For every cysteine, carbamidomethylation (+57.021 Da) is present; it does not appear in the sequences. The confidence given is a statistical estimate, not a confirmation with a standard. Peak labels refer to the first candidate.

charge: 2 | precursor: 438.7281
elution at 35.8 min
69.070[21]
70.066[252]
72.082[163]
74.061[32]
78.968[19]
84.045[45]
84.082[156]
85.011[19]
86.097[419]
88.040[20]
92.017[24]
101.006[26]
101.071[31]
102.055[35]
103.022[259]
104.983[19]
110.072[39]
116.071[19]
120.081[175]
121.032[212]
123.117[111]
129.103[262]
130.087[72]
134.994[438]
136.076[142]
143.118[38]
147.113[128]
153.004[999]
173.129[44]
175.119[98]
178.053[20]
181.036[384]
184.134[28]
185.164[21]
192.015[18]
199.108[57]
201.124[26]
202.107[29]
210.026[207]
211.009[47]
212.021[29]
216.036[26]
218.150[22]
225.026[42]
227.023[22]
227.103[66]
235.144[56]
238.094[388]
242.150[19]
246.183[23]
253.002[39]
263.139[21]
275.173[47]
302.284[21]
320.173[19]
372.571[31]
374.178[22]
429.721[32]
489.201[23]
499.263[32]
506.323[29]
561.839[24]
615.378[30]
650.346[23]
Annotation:
147.11  y1+
246.18  y2+
650.35  y6+
227.10  b2+
489.20  b4+
129.10  y1-H2O+
130.09  y1-NH3+
199.11  a2+
429.72  p-H2O++
70.07  immonium P
72.08  immonium V
84.05  immonium E-H2O
84.08  immonium K-NH3
88.04  immonium D
102.06  immonium E
120.08  immonium F
Candidate sequences:
- PEFDAAVK | likely
Precursor neutral mass: 875.442 Da

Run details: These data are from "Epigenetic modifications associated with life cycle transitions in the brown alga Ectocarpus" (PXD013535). Material from Ectocarpus siliculosus was analysed. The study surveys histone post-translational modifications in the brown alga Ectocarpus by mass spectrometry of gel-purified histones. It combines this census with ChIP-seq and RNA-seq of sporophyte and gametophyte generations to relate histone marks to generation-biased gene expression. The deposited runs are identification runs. Sample details: strain: Ec32; material: histones from isolated nuclei; extract: acid-extracted histones, SDS-PAGE gel band, protease digest. The protease here was trypsin. The spectra come from Q Exactive HF-X, and fragmentation was by HCD.